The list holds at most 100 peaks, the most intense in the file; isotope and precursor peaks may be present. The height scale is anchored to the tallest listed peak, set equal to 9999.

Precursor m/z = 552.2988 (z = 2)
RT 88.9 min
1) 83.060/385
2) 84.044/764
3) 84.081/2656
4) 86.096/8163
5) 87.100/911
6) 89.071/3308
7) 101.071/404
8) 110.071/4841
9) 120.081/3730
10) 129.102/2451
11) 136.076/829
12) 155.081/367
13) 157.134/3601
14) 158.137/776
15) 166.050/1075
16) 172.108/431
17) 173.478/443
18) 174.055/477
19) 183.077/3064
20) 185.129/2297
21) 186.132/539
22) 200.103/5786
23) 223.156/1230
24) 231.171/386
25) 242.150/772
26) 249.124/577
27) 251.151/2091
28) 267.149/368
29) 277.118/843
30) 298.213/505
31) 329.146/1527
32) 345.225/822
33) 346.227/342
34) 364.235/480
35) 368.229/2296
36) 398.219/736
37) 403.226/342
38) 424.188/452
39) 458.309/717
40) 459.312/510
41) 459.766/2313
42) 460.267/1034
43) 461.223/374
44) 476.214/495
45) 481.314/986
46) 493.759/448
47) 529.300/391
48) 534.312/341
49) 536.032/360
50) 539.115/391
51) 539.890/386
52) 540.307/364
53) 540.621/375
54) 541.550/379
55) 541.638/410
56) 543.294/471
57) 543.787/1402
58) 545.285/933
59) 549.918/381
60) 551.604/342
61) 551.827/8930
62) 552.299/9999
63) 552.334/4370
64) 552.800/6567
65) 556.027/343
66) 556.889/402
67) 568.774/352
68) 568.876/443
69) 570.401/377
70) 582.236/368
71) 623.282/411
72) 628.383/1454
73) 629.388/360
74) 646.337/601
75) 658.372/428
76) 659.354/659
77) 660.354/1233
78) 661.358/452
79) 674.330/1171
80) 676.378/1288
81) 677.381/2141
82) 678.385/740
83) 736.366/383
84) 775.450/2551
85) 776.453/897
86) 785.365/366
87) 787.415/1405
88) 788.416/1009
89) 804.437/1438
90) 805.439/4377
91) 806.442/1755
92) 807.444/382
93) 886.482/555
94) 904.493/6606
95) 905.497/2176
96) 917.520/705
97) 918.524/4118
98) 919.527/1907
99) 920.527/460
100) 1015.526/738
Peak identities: 231.171 = y2; 368.229 = y3; 481.314 = y4; 628.383 = y5; 775.450 = y6; 904.493 = y7; 200.103 = b2; 329.146 = b3; 476.214 = b4; 623.282 = b5; 736.366 = b6; 493.759 = b8^2+; 886.482 = y7-18; 1015.526 = y8-17; 183.077 = b2-17; 172.108 = a2; 543.294 = precursor-18^2+; 543.787 = precursor-17^2+; 552.299 = precursor^2+; 223.156 = internal LH-28; 249.124 = internal EF-28; 251.151 = internal LH; 277.118 = internal EF; 364.235 = internal LHL; 398.219 = internal FLH; 424.188 = internal EFF; 545.285 = internal FFLH; 84.044 = Imm-E-18; 86.096 = Imm-L/I; 101.071 = Imm-Q; 110.071 = Imm-H; 120.081 = Imm-F; 87.100 = Imm-L/I isotope; 552.800 = precursor^2+ isotope; 629.388 = y5 isotope; 776.453 = y6 isotope; 905.497 = y7 isotope
Rank 1: AQEFFLHLV
Conf.: 99%
Lower-ranked matches: n/a
PTMs: none
Calculated mass: 1102.5811 Da
Precursor error: +1.7 ppm
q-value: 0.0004
Source protein: Ubiquitin carboxyl-terminal hydrolase 13 (USP13, Q92995)
Protein's organism: Homo sapiens
Neutral mass: 1102.583 Da

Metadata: The material is from Homo sapiens. Conditions of this sample: run type: fraction series; strain: SK-N-MC expressing HLA-A*02:01; material: cells; health: Ewing sarcoma; treatment: interferon gamma; dose: 100 IU/mL; time: 24 h; extract: HLA class I peptides (bb7.2 immunoprecipitation); fraction: 8. The peptides went into the measurement without being digested by a protease. Instrument and fragmentation method: Orbitrap Fusion, HCD.